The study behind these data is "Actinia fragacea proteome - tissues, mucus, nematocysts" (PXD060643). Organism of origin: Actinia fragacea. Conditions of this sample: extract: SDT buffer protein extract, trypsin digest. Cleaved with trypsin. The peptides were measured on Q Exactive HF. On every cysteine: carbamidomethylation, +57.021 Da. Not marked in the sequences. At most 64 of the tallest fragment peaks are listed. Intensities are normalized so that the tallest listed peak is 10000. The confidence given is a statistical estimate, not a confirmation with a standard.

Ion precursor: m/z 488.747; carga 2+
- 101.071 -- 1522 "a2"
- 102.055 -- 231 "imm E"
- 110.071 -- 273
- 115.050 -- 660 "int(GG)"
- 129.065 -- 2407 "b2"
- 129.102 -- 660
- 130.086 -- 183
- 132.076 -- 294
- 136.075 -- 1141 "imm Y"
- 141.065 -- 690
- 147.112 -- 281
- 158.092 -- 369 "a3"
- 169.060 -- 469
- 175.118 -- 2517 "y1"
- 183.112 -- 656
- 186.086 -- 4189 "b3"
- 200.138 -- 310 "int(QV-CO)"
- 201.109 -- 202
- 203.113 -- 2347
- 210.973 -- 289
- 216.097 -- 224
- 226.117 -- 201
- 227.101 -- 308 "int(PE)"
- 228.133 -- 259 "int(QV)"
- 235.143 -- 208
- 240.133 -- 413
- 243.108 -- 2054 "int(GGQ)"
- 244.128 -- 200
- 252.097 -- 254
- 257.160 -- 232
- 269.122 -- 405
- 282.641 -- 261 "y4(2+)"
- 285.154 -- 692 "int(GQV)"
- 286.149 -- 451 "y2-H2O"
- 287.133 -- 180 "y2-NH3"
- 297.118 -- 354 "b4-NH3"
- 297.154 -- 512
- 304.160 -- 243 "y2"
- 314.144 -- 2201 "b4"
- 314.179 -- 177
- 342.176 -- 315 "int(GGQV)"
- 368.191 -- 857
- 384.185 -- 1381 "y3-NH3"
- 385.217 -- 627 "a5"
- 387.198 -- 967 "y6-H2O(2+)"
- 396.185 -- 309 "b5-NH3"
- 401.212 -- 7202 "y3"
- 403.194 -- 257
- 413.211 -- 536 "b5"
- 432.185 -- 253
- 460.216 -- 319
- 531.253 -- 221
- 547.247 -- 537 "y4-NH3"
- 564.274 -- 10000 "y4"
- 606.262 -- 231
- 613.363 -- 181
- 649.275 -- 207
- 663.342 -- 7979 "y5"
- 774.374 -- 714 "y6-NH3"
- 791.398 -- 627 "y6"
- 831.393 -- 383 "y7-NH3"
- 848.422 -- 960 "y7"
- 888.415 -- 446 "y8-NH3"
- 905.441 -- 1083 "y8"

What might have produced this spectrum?
AGGQVYPER - high